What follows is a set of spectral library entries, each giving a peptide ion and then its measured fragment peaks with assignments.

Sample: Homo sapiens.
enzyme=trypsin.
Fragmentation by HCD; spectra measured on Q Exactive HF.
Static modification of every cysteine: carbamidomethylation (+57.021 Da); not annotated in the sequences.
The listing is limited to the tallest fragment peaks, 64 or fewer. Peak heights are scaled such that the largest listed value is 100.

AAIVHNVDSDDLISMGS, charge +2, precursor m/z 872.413
104.053,40 M immonium
143.082,42 b2
145.060,35 y2-18
147.076,19
163.071,19 y2
166.740,5
183.114,5 int(IS-18)
189.069,16 int(MG)
191.085,69 int(SM-28)
201.124,7 int(IS)
219.080,60 int(SM)
232.988,5
256.165,8 b3
262.105,5
276.102,36 y3-18
294.112,24 y3
296.196,8
318.092,6 int(DSD)
363.133,7 y4-18
381.142,19 y4
433.119,7 int(DSDD)
466.204,5 int(HNVD)
492.293,20 b5
511.746,5 b10^2
546.276,5
569.261,59 b11^2
606.333,18 b6
612.308,5
625.797,18 b12^2
637.368,8
644.219,5
705.409,30 b7
706.404,9
820.426,23 b8
995.431,7
1022.492,7 b10
1137.514,100 b11
1222.611,7 a12
1250.598,89 b12
1252.591,21
1363.698,28 b13
1364.673,17
1432.689,23 b14-18
1450.693,7 b14
Match confidence: secure